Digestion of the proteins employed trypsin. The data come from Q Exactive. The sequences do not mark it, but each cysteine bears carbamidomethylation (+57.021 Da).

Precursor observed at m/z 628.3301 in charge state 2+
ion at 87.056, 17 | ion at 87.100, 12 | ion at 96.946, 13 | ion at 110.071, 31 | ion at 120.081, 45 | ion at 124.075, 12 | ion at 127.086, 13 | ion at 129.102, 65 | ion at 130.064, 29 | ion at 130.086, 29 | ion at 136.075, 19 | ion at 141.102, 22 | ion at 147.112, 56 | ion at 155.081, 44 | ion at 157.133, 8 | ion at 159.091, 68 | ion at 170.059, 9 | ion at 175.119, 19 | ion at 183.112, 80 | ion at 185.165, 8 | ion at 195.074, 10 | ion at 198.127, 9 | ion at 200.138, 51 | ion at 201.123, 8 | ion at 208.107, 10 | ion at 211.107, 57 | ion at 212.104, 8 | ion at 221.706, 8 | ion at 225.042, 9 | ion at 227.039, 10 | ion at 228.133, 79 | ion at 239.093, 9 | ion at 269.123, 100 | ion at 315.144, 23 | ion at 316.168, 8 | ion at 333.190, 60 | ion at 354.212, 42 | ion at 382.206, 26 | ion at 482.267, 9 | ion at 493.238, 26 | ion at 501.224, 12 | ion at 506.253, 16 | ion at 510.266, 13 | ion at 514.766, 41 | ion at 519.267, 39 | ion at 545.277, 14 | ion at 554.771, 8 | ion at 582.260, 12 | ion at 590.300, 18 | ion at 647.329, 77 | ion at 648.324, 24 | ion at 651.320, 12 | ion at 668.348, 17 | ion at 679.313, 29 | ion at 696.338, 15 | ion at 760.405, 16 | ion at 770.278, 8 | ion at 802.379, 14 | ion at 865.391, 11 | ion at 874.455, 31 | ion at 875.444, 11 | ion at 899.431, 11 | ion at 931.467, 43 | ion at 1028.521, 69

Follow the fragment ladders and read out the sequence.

A precursor at m/z 628.3301 with charge 2+ means a neutral mass of 1254.646 Da.

y-ion ladder, read starting at the C-terminus, from H2O plus a proton (19.018):
y1 147.112: +128.094 = K
y2 333.190: +186.078 = W
y3 519.267: +186.077 = W
y4 590.300: +71.033 = A
y5 647.329: +57.029 = G
y6 760.405: +113.076 = L/I
y7 874.455: +114.050 = N
y8 931.467: +57.012 = G
y9 1028.521: +97.054 = P
MH+ exceeds the last y ion by 227.13, corresponding to a gap that may be A + R, or L/I + N, or Q + V (this step gives no order)

The b ladder begins at 1.007 (a proton) and is read from the N-terminus:
b2 228.133: +227.126 = a gap that may be A + R, or L/I + N, or Q + V (this step gives no order)
b4 382.206: +154.073 = a gap that may be G + P (this step gives no order)

Sequence with mass gaps: [227.126]PGNLGAWWK. L = Leu or Ile.

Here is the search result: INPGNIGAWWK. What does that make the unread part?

- IN: calculated 227.127, observed 227.126
The peptide's calculated mass is 1254.651 Da.

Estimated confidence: high, 99%
Interpreted peaks:
87.056 → immonium N
127.086 → PG-CO internal
129.102 → y1-H2O
130.086 → y1-NH3
147.112 → y1
155.081 → PG internal
159.091 → immonium W
200.138 → a2
211.107 → b2-NH3
228.133 → b2
269.123 → NPG internal
315.144 → GAW internal
316.168 → y2-NH3
333.190 → y2
354.212 → a4
382.206 → b4
501.224 → GAWW internal
506.253 → y9-NH3 2+
510.266 → PGNIGA internal
514.766 → y9 2+
519.267 → y3
590.300 → y4
647.329 → y5
760.405 → y6
874.455 → y7
931.467 → y8
1028.521 → y9